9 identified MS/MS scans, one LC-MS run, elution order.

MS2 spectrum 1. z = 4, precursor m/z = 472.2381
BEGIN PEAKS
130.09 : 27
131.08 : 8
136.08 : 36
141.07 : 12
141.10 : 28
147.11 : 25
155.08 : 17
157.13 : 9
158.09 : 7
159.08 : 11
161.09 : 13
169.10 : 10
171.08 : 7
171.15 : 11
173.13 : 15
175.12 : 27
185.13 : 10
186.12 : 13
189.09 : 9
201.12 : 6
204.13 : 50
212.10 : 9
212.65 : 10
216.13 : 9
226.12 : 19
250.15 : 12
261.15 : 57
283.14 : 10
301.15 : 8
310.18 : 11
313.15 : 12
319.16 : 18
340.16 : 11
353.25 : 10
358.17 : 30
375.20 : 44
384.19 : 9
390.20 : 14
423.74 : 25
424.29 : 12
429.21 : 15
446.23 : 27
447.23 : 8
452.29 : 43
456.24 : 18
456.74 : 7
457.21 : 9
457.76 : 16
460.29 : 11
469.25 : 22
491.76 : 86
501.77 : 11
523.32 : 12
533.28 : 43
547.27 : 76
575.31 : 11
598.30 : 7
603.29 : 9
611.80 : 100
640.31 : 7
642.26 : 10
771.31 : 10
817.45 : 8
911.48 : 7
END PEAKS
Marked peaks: {"158.09": "a2", "175.12": "y1", "186.12": "y3-H2O^2", "457.21": "b4", "457.76": "y8^2", "460.29": "y4", "575.31": "y5", "817.45": "y7"}
Top candidate: ANRDLDDTAPNKDALTR
How sure: very likely
Other possibilities: none

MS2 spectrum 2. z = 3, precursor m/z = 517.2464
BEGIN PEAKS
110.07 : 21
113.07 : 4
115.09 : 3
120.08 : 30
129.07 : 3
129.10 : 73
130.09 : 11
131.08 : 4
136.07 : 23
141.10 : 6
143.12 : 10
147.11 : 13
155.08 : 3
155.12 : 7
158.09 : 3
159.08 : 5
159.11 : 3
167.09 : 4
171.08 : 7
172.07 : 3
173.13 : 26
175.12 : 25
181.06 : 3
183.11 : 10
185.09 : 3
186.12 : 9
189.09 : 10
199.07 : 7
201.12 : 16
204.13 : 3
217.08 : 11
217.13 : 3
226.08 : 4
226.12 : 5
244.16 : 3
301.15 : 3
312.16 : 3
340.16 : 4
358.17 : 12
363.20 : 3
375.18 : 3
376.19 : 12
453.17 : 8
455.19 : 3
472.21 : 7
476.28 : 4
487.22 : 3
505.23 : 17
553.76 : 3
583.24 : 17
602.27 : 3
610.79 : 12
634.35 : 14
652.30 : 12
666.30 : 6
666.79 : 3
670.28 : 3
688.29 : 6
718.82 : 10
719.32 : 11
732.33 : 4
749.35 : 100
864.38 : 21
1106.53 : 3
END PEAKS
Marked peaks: {"120.08": "imm(F)", "158.09": "y1-NH3", "172.07": "int(NG)", "173.13": "a2", "175.12": "y1", "183.11": "b2-H2O", "186.12": "int(GK)", "189.09": "int(SE-CO)", "199.07": "int(SE-H2O)", "201.12": "b2", "217.08": "int(SE)", "301.15": "int(GKD)", "312.16": "b3-H2O", "358.17": "int(GGKD)", "375.18": "y6^2", "376.19": "y3", "487.22": "y4-H2O", "505.23": "y4", "553.76": "y10^2", "602.27": "y11-NH3^2", "610.79": "y11^2", "652.30": "y5", "666.30": "y12-H2O^2", "666.79": "y12-NH3^2", "718.82": "y13^2", "719.32": "y13^2 isotope", "732.33": "y6-NH3", "749.35": "y6", "864.38": "y7", "1106.53": "y10"}
Top candidate: LSENGGKDPFENSR
How sure: near certain
Other possibilities: none

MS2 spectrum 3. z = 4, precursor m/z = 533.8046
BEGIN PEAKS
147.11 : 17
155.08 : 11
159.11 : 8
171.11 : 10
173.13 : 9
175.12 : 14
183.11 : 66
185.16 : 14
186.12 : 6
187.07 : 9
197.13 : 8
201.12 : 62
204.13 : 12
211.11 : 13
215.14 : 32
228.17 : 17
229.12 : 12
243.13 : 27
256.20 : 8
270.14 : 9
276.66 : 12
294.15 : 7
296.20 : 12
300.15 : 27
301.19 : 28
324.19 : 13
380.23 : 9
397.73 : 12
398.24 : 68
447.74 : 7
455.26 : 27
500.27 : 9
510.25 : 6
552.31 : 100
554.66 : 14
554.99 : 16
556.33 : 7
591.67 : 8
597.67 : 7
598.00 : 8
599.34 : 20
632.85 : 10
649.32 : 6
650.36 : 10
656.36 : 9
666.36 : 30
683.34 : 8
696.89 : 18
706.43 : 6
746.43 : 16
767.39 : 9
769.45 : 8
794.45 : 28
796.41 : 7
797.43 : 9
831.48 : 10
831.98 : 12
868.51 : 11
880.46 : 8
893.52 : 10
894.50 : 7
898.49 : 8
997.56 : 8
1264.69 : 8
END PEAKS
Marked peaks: {"147.11": "y1", "155.08": "int(PG)", "171.11": "int(GI)", "186.12": "y2-H2O", "187.07": "int(EG)", "201.12": "a2", "204.13": "y2", "211.11": "b2-H2O", "215.14": "int(IE-CO)", "228.17": "int(VK)", "229.12": "b2", "243.13": "int(IE)", "276.66": "y6^2", "300.15": "int(IEG)", "301.19": "y3", "324.19": "b3-H2O", "380.23": "y4-H2O", "397.73": "y8^2", "398.24": "y4", "455.26": "y5", "500.27": "int(KEEL)", "510.25": "b5-H2O", "552.31": "y6", "554.66": "y16^3", "554.99": "y16^3 isotope", "597.67": "y17^3", "598.00": "y17^3 isotope", "632.85": "y12^2", "649.32": "y7-NH3", "666.36": "y7", "696.89": "y13^2", "746.43": "y14^2", "794.45": "y8", "831.48": "y16^2", "831.98": "y16^2 isotope", "868.51": "b8", "893.52": "y9", "997.56": "b9", "1264.69": "y12"}
Top candidate: EVIEGIVKEELVKNPGPPGK
How sure: near certain
Other possibilities: none

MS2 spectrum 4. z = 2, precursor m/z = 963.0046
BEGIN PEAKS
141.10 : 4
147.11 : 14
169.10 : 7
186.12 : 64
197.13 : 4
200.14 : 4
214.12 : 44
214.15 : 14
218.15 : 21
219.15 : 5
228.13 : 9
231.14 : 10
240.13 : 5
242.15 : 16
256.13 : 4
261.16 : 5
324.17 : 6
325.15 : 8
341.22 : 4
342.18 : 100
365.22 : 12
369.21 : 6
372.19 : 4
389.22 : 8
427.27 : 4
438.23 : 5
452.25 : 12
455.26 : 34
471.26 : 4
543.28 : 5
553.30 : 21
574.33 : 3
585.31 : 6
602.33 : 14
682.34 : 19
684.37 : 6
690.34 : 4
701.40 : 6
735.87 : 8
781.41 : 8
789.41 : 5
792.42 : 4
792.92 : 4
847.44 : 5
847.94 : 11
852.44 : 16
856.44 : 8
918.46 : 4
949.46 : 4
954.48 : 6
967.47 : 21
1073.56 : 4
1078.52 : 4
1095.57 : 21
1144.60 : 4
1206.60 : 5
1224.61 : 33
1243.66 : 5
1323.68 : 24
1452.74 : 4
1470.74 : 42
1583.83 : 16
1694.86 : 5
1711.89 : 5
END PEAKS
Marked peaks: {"147.11": "y1", "186.12": "a2", "200.14": "y2-H2O", "214.12": "b2", "214.15": "int(QI-CO)", "218.15": "y2", "228.13": "int(VQ)", "242.15": "int(QI)", "261.16": "int(IF)", "324.17": "b3-H2O", "325.15": "b3-NH3", "341.22": "int(VQI)", "342.18": "b3", "365.22": "y3", "389.22": "int(QIF)", "427.27": "a4", "438.23": "b4-NH3", "452.25": "y4", "455.26": "b4", "553.30": "y5", "574.33": "a5", "585.31": "b5-NH3", "602.33": "b5", "682.34": "y6", "684.37": "b6-NH3", "701.40": "b6", "735.87": "y13^2", "781.41": "y7", "792.42": "y14^2", "792.92": "y14^2 isotope", "847.44": "y15-H2O^2", "847.94": "y15-NH3^2", "852.44": "y8", "856.44": "y15^2", "949.46": "y9-H2O", "954.48": "precursor-NH3^2", "967.47": "y9", "1073.56": "b9", "1095.57": "y10", "1144.60": "b10", "1206.60": "y11-H2O", "1224.61": "y11", "1243.66": "b11", "1323.68": "y12", "1452.74": "y13-H2O", "1470.74": "y13", "1583.83": "y14", "1694.86": "y15-NH3", "1711.89": "y15"}
Top candidate: NVQIFVEKDAVETSFAK
How sure: near certain
Other possibilities: none

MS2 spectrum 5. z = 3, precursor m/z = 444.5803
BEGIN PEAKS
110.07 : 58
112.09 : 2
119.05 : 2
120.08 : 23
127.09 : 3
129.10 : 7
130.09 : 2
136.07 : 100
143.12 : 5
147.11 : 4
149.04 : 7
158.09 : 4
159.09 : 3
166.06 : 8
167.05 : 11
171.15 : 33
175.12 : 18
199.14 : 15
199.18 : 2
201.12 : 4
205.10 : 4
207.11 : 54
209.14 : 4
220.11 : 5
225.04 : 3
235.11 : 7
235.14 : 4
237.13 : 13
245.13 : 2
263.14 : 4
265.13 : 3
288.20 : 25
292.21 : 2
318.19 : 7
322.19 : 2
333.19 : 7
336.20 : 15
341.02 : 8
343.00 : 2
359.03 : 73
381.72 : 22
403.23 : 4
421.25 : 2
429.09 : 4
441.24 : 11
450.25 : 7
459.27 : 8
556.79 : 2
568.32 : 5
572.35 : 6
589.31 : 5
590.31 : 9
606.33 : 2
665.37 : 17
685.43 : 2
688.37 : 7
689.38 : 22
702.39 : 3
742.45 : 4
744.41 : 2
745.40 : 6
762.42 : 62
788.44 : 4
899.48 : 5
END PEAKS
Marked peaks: {"110.07": "imm(H)", "112.09": "imm(R-NH3)", "120.08": "imm(F)", "136.07": "imm(Y)", "158.09": "y1-NH3", "171.15": "int(VV-CO)", "175.12": "y1", "199.14": "int(VV)", "207.11": "a2", "209.14": "int(VH-CO)", "235.11": "b2", "235.14": "int(YV-CO)", "237.13": "int(VH)", "245.13": "int(PF)", "263.14": "int(YV)", "322.19": "y2", "333.19": "y5^2", "336.20": "int(VVH)", "381.72": "y6^2", "421.25": "y3", "450.25": "y7^2", "568.32": "y4", "665.37": "y5", "745.40": "y6-NH3", "762.42": "y6", "899.48": "y7"}
Top candidate: AYVVHPPFVFR
How sure: near certain
Other possibilities: none

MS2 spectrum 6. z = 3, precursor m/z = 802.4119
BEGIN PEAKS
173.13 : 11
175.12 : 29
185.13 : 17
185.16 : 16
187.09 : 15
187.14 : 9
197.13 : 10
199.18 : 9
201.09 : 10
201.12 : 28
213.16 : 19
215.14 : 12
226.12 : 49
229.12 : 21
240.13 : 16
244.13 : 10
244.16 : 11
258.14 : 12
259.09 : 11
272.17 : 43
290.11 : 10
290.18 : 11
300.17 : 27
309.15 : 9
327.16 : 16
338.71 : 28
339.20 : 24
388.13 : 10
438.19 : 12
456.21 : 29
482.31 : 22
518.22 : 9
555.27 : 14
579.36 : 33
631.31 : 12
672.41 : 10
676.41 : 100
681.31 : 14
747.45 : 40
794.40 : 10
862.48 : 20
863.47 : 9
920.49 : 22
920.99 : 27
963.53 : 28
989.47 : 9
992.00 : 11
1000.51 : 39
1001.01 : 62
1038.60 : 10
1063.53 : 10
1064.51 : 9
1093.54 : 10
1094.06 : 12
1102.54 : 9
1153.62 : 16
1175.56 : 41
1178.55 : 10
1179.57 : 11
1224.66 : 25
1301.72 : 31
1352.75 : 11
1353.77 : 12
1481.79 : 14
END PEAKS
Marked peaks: {"175.12": "y1", "201.12": "a2", "229.12": "b2", "240.13": "int(GSI-H2O)", "258.14": "int(GSI)", "290.18": "y5^2", "309.15": "int(PQT-H2O)", "327.16": "int(PQT)", "338.71": "y6^2", "339.20": "int(IPQ)", "456.21": "int(PQTE)", "482.31": "y4", "518.22": "b5-H2O", "555.27": "int(PQITD)", "579.36": "y5", "631.31": "b6-H2O", "676.41": "y6", "681.31": "int(PQTEPQ)", "747.45": "y7", "862.48": "y8", "963.53": "y9", "1301.72": "y12"}
Top candidate: VEYGSIPQTEPQITDAPPPPLR
How sure: very likely
Other possibilities: none

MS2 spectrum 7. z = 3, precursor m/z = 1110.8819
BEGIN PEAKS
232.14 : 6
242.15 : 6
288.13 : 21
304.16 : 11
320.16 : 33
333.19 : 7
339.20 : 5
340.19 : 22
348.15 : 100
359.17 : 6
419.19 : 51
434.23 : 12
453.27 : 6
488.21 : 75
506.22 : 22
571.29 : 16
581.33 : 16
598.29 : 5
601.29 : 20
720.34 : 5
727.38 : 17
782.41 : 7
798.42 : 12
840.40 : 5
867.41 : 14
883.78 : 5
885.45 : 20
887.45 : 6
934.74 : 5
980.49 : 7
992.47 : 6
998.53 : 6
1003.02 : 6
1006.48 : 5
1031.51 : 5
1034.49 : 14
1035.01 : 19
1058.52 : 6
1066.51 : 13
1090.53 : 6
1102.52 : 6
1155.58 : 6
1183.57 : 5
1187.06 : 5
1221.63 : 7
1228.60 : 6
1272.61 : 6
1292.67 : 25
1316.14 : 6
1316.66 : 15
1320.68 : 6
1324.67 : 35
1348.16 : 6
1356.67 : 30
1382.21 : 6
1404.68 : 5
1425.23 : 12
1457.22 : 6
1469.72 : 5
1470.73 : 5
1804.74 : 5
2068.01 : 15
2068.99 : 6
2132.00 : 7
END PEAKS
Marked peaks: {"242.15": "int(LQ)", "320.16": "a3", "333.19": "y3", "339.20": "int(LQP)", "340.19": "int(LPE)", "348.15": "b3", "419.19": "b4", "434.23": "y4", "453.27": "int(LPEI)", "488.21": "b5-H2O", "506.22": "b5", "571.29": "y5", "581.33": "int(PEILQ)", "601.29": "b6-H2O", "727.38": "y7", "798.42": "y8", "885.45": "y9", "998.53": "y10", "1066.51": "y19^2", "1187.06": "y21^2", "1228.60": "y12-CH4SO", "1324.67": "y24-CH4SO^2", "1348.16": "y24-NH3^2", "1356.67": "y24^2", "1404.68": "y25-NH3^2", "2068.01": "y19-CH4SO", "2132.00": "y19"}
Top candidate: [Acetyl]-SAFASLPEILQPKEEDIQM[Oxidation]M[Oxidation]LSAGVHTGTR
How sure: very likely
Other possibilities: none

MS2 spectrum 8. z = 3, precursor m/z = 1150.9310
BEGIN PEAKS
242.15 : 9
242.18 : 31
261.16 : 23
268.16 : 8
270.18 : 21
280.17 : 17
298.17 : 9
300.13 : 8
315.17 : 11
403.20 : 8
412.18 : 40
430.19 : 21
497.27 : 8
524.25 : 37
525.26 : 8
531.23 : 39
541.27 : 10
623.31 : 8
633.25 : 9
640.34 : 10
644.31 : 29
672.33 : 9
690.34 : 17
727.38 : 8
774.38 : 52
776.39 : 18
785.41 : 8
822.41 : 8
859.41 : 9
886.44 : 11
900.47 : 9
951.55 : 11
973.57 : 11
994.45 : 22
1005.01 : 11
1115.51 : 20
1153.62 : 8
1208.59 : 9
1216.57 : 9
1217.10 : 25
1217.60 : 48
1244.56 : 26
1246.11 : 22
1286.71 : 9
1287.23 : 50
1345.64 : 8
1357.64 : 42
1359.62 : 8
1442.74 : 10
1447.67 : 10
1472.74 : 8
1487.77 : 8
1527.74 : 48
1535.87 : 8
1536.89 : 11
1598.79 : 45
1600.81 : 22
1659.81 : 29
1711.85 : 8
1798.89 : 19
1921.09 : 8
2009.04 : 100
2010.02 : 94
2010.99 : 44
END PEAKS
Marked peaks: {"242.15": "int(IAG)", "261.16": "int(IF)", "280.17": "int(PIS-H2O)", "298.17": "int(PIS)", "300.13": "int(ANN)", "315.17": "a3", "412.18": "b4-H2O", "430.19": "b4", "525.26": "b5-H2O", "531.23": "y4", "644.31": "y5", "672.33": "b6-H2O", "690.34": "b6", "785.41": "b7-H2O", "886.44": "y7", "1005.01": "y18^2", "1115.51": "y9", "1244.56": "y10", "1357.64": "y11", "1442.74": "b13", "1527.74": "y13", "1598.79": "y14", "1600.81": "b29-NH3^2", "1711.85": "y15", "1798.89": "y16", "2009.04": "y18"}
Top candidate: LDNSIFLVQANNIPISIAGIIENDEIIC[Carbamidomethyl]HSK
How sure: very likely
Other possibilities: none

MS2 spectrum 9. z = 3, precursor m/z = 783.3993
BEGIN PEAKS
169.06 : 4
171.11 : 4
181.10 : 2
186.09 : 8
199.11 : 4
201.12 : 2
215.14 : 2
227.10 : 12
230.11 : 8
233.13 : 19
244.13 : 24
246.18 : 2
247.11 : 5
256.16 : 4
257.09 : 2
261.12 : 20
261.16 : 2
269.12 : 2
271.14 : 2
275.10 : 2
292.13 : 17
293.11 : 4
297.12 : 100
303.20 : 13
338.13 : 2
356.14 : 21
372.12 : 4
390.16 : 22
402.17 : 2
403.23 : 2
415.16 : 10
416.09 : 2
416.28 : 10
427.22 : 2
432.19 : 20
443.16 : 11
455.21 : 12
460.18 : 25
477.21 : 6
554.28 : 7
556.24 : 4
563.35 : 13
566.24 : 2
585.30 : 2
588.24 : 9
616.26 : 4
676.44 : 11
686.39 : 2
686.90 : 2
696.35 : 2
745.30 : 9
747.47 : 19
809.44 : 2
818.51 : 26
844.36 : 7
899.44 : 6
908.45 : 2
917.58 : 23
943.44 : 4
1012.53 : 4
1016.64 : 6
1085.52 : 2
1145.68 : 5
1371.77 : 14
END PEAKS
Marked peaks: {"169.06": "b2", "171.11": "int(VA)", "186.09": "int(GQ)", "199.11": "int(EP-CO)", "227.10": "int(EP)", "233.13": "int(PY-CO)", "246.18": "y2", "256.16": "int(AAL)", "261.12": "int(PY)", "261.16": "int(LF)", "269.12": "a3", "275.10": "int(YE-H2O)", "292.13": "int(QY)", "293.11": "int(YE)", "297.12": "b3", "303.20": "y3", "338.13": "int(EPE-H2O)", "356.14": "int(EPE)", "390.16": "int(PYE)", "403.23": "int(AALF)", "416.28": "y4", "432.19": "a4", "443.16": "b4-NH3", "455.21": "int(PEEV)", "460.18": "b4", "477.21": "int(GQYQ)", "554.28": "int(PEEVV)", "563.35": "y5", "588.24": "b5", "616.26": "int(PYEPE)", "676.44": "y6", "686.39": "y13^2", "686.90": "y13^2 isotope", "745.30": "int(PYEPEE)", "747.47": "y7", "818.51": "y8", "917.58": "y9", "1016.64": "y10", "1145.68": "y11", "1371.77": "y13"}
Top candidate: [Gln->pyro-Glu]-QGQYQPYEPEEVVAALFIGVK
How sure: near certain
Other possibilities: none

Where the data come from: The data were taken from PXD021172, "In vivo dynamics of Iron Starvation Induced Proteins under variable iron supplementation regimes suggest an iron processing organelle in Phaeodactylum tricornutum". The material is from Phaeodactylum tricornutum. Sample details: material: cells. Digestion protease: trypsin. Mass spectrometer: Q Exactive Plus.